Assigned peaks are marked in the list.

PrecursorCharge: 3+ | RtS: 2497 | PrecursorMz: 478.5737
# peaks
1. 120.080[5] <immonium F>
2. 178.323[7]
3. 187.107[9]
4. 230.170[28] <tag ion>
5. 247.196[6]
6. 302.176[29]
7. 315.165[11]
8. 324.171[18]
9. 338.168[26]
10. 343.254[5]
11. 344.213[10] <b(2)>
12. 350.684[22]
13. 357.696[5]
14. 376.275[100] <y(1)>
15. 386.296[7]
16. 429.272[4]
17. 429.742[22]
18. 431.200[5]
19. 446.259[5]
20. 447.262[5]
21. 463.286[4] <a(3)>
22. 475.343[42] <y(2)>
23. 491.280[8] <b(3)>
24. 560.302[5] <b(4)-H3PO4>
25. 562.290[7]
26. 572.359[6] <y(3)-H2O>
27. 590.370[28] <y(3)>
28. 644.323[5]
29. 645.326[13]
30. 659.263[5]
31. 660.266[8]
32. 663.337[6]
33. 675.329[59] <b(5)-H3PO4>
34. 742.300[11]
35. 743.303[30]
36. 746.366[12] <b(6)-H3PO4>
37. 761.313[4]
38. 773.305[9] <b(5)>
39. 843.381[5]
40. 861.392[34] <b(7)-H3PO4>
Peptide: [+229.1629]-GGFS[+79.9663]DADVK[+229.1629]
Probability correct: 99%
Mods: a TMT 6/10/11-plex tag on the N-terminus, phosphorylation on S4 and a TMT 6/10/11-plex tag on K9
Molecular formula: C54[13C]8H99N12[15N]2O22P
Theoretical neutral mass: 1432.7005 Da
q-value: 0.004
Residues the ladder does not order: G1-G2, S4-D5

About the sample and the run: Sample source (organism): Mus musculus. Sample details: strain: C57BL/6J; material: quadriceps muscle; extract: TiO2 phosphopeptide enrichment (acetyl-lysine flow-through); sex: female; mixed groups: young, aged, aged + Corylin, pooled reference. Digestion of the proteins employed trypsin. Instrument of acquisition: Orbitrap Fusion Lumos.